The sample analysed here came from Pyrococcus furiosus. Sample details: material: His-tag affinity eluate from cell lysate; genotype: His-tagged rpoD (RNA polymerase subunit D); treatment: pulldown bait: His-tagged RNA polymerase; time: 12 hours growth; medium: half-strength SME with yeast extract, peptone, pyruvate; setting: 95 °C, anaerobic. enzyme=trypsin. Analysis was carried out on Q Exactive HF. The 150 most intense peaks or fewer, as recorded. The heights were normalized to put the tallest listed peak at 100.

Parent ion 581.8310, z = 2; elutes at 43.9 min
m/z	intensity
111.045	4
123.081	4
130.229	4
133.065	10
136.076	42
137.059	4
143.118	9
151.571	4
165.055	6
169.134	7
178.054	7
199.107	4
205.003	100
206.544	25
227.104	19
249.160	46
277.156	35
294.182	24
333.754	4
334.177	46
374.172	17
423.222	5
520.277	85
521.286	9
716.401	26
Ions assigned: 294.182 is y2 +FK, 423.222 is y3 +E, 520.277 is y4 +P, 716.401 is y6 +PV, 277.156 is b2 +LY, 334.177 is b3 +G, 249.160 is a2, 199.107 is int. PE-CO, 227.104 is int. PE, 374.172 is int. PEF, 136.076 is immonium Y
Sequence: LYGIPVPEFK
Match confidence: 99%
Mods: none; Calculated monoisotopic mass: 1161.6434 Da; Backbone bonds with an ion: 6 of 9; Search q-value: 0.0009; Residues the ladder does not order: L1-Y2, P5-V6, F9-K10